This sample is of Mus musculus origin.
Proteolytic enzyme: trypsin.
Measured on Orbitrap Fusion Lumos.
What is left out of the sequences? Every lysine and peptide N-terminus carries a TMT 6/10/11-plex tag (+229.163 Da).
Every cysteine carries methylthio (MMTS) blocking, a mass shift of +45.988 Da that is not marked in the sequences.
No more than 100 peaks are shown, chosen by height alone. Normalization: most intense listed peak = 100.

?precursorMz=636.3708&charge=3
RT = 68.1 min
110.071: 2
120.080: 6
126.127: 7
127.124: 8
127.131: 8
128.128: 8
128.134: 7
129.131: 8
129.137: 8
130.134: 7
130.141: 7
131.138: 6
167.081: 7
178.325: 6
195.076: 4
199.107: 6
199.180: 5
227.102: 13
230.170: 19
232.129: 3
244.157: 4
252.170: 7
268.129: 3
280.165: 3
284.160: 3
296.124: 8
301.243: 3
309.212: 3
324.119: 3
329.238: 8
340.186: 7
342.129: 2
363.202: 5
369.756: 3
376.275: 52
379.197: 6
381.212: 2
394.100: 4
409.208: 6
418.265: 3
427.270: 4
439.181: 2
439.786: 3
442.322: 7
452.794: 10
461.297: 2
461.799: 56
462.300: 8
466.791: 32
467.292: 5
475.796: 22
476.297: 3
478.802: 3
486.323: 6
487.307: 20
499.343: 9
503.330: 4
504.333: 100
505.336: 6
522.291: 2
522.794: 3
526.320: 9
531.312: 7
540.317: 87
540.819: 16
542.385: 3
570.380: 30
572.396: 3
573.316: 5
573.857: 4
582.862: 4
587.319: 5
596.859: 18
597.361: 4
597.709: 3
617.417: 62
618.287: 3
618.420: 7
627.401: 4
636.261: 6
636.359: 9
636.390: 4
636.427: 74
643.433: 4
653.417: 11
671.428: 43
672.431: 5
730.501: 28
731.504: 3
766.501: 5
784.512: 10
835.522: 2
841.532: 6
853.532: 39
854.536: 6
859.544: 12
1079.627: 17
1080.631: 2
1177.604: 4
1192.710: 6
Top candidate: VLGATLS[Phospho]PELIQK, 0.99
Matched intensity: 56%
Bonds covered: 12 of 12
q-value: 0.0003
Protein: Puromycin-sensitive aminopeptidase (Npepps, Q11011)
Organism: Mus musculus
Observed mass: 1906.091 Da
Residues whose order the peaks leave open: none
Fragment ions: 126.127 tag reporter, 127.124 tag reporter, 127.131 tag reporter, 128.128 tag reporter, 128.134 tag reporter, 129.131 tag reporter, 129.137 tag reporter, 130.134 tag reporter, 130.141 tag reporter, 131.138 tag reporter, 199.107 int. PE-CO, 227.102 int. PE, 230.170 tag ion, 244.157 y(2)-NH3++, 301.243 a(1)+, 309.212 y(3)++, 329.238 b(1)+, 340.186 int. PEL, 376.275 y(1)+, 394.100 int. S[Phospho]PE, 442.322 b(2)+, 478.802 y(6)++, 486.323 y(2)-H2O+, 487.307 y(2)-NH3+, 499.343 b(3)+, 504.333 y(2)+, 505.336 y(2)+ 13C, 542.385 a(4)+, 570.380 b(4)+, 617.417 y(3)+, 618.420 y(3)+ 13C, 643.433 a(5)+, 653.417 b(5)-H2O+, 671.428 b(5)+, 672.431 b(5)+ 13C, 730.501 y(4)+, 731.504 y(4)+ 13C, 766.501 b(6)-H2O+, 784.512 b(6)+, 841.532 y(5)-H2O+, 853.532 b(7)-H3PO4+, 854.536 b(7)-H3PO4+ 13C, 859.544 y(5)+, 1079.627 b(9)-H3PO4+, 1080.631 b(9)-H3PO4+ 13C, 1177.604 b(9)+, 1192.710 b(10)-H3PO4+